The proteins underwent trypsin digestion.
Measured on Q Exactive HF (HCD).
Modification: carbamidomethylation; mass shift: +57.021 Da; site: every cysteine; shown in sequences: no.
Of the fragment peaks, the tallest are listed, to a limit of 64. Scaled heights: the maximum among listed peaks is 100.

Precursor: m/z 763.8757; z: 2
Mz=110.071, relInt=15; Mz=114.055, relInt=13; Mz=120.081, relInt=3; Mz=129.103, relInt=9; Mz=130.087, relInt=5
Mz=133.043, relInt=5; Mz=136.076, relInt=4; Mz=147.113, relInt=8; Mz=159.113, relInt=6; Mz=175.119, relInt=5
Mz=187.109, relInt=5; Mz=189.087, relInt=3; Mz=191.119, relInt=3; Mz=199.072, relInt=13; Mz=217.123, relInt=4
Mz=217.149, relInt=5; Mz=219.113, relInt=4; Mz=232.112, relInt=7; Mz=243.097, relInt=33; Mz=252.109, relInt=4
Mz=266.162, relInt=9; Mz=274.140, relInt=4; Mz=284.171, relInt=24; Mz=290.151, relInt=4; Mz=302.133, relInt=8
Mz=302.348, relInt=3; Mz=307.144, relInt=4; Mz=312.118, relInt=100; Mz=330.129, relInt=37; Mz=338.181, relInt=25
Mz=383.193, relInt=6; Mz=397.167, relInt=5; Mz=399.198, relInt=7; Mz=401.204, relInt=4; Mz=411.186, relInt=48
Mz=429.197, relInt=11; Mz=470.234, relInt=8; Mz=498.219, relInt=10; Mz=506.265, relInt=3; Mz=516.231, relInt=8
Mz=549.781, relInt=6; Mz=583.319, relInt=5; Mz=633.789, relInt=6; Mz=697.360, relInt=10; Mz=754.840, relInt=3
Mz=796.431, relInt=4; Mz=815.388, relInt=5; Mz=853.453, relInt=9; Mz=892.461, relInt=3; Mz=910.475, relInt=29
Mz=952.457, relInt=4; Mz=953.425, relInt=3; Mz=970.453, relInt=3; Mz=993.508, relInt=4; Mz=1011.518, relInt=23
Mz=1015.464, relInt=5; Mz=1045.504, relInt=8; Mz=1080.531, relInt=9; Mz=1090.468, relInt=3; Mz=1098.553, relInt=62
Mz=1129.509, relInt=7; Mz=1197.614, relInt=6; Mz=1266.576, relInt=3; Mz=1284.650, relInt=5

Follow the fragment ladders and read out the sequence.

The neutral mass of the precursor (m/z 763.8757, 2+) is 1525.737 Da.

Take water plus a proton (19.018) as the start and read the y series from the C-terminus:
y1 147.113: +128.095 = K
y2 284.171: +137.058 = H
y3 399.198: +115.027 = D
y4 470.234: +71.036 = A
y5 583.319: +113.085 = L/I
y6 697.360: +114.041 = N
y7 796.431: +99.071 = V
y8 853.453: +57.022 = G
y9 910.475: +57.022 = G
y10 1011.518: +101.043 = T
y11 1098.553: +87.035 = S
y12 1197.614: +99.061 = V
y13 1284.650: +87.036 = S
Last y ion to MH+: 242.09 = tentatively N + Q, order unknown

Reading from the N-terminal end, the b series starts at a proton (1.007):
b1 114.055: +113.048 = A with the terminal +42.01
b2 243.097: +129.042 = E
b3 330.129: +87.032 = S
b4 429.197: +99.068 = V
b5 516.231: +87.034 = S

The peptide comes out as [Acetyl]-AESVSTGGVNLADHK, calculated mass 1525.737 Da. The mass differences alone cannot distinguish L from I.

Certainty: secure, 99%
Identified fragments: y1 at 147.113; y2 at 284.171; y3 at 399.198; y4 at 470.234; y5 at 583.319; y6 at 697.360; y7 at 796.431; y8 at 853.453; y9 at 910.475; y10 at 1011.518; y10^2 at 506.265; y11 at 1098.553; y11^2 at 549.781; y12 at 1197.614; y13 at 1284.650; b1 at 114.055; b2 at 243.097; b3 at 330.129; b4 at 429.197; b5 at 516.231; y1-18 at 129.103; y1-17 at 130.087; y2-18 at 266.162; y9-18 at 892.461; y10-18 at 993.508; y11-18 at 1080.531; b3-18 at 312.118; b4-18 at 411.186; b5-18 at 498.219; a3 at 302.133; a4 at 401.204; internal SV-28 at 159.113; internal SV at 187.109; internal ST at 189.087; internal SVS at 274.140; imm. H at 110.071